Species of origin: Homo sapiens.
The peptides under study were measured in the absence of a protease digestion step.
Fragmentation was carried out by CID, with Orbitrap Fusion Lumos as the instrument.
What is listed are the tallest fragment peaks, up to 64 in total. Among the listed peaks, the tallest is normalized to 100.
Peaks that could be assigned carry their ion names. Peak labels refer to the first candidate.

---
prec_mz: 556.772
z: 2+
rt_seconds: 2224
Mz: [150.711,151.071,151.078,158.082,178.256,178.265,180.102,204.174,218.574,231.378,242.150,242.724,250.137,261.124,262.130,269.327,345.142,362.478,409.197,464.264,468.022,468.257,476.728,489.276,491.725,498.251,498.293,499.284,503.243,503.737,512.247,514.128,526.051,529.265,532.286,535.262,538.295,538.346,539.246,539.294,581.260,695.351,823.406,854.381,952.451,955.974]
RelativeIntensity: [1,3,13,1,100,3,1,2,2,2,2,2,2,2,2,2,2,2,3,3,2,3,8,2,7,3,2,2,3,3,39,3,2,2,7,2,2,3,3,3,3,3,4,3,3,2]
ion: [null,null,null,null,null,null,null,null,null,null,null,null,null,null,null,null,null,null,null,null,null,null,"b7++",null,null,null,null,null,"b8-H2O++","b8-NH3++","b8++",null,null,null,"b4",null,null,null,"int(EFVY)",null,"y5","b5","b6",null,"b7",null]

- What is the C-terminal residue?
  Alanine, written A.

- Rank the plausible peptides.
  REFVYQEAA (0.99)

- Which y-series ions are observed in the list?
  y5.

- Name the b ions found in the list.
  b4, b5, b6, b7 and b8.

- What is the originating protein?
  Zinc finger and SCAN domain-containing protein 18 (ZSCAN18, Q8TBC5), residues 53 to 61.

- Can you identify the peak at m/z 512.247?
  m/z 512.247 = b8++; the first 8 residues (REFVYQEA), charge 2+.